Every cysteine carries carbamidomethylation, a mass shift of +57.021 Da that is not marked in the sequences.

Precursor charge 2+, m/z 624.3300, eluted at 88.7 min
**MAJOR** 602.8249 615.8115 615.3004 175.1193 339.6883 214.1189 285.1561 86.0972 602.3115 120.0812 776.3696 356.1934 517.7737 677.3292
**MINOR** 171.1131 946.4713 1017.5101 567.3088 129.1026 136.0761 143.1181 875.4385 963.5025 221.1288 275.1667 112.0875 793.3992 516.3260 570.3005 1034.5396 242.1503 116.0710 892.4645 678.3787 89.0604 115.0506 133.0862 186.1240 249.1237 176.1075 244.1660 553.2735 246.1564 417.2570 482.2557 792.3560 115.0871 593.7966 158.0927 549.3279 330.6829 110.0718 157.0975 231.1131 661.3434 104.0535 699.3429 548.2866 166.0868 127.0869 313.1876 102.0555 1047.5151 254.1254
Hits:
  (carb)-AVAAVDEFRAR - high
Modified residues: carbamylation on the N-terminus
Formula: C53H86N18O17
Precursor mass error: +2.9 ppm
Bond coverage: 9 of 10
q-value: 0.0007
Protein's organism: Candidatus Nitrospira
Order not shown by the fragments: F8-R9
Ions assigned: 102.0555 -> imm(E), 112.0875 -> imm(R-NH3), 115.0506 -> b1, 120.0812 -> imm(F), 143.1181 -> int. VA-CO, 158.0927 -> y1-NH3, 171.1131 -> int. VA, 175.1193 -> y1, 186.1240 -> a2, 214.1189 -> b2, 242.1503 -> int. VAA, 246.1564 -> y2, 285.1561 -> b3, 330.6829 -> y5-H2O^2, 339.6883 -> y5^2, 356.1934 -> b4, 482.2557 -> y8^2, 517.7737 -> y9^2, 549.3279 -> y4, 567.3088 -> y10^2, 615.8115 -> parent-NH3^2, 661.3434 -> y5-NH3, 776.3696 -> y6-NH3, 793.3992 -> y6, 875.4385 -> y7-NH3, 892.4645 -> y7, 946.4713 -> y8-NH3, 963.5025 -> y8, 1017.5101 -> y9-NH3, 1034.5396 -> y9

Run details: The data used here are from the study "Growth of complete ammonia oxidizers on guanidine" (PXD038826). The material is from Candidatus Nitrospira inopinata. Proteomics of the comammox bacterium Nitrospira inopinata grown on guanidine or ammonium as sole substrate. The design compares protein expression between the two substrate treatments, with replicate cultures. Protease: trypsin. Measured on Q Exactive HF (HCD).